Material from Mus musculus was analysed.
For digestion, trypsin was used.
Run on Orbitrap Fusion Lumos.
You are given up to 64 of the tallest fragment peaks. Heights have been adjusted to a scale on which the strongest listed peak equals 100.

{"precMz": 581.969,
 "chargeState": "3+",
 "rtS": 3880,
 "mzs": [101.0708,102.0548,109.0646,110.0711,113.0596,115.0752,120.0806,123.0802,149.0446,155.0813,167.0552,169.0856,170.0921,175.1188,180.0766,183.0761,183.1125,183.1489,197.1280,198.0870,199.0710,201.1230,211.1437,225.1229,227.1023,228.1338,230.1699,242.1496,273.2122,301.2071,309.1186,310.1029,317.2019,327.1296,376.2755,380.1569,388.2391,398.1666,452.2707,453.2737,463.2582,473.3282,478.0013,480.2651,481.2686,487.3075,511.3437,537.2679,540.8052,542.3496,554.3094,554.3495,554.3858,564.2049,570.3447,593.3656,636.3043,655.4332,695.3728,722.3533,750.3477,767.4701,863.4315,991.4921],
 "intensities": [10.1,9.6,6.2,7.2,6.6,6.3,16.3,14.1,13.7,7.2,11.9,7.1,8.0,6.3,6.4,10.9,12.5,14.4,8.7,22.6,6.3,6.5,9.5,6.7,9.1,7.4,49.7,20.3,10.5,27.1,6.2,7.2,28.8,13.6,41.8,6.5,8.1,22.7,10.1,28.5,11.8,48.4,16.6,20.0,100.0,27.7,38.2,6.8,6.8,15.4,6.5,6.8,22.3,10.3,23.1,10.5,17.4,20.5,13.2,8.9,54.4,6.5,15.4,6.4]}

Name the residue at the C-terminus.
Lysine [K].

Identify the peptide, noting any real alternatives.
(tmt)-ASVC(mmts)NLQIS(ph)PK(tmt)
P(correct): 99%

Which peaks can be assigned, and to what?
| m/z | ion |
|---|---|
| 101.07 | Q immonium |
| 230.17 | intact tag |
| 273.21 | a1 |
| 301.21 | b1 |
| 376.28 | y1 |
| 388.24 | b2 |
| 473.33 | y2 |
| 487.31 | b3 |
| 542.35 | y3-H3PO4 |
| 636.30 | b4 |
| 655.43 | y4-H3PO4 |
| 722.35 | y10^2+ |
| 750.35 | b5 |
| 863.43 | b6 |
| 991.49 | b7 |

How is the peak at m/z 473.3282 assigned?
m/z 473.3282, ion y2, the last 2 residues (PK), charge 1+.

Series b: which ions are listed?
b1, b2, b3, b4, b5, b6 and b7.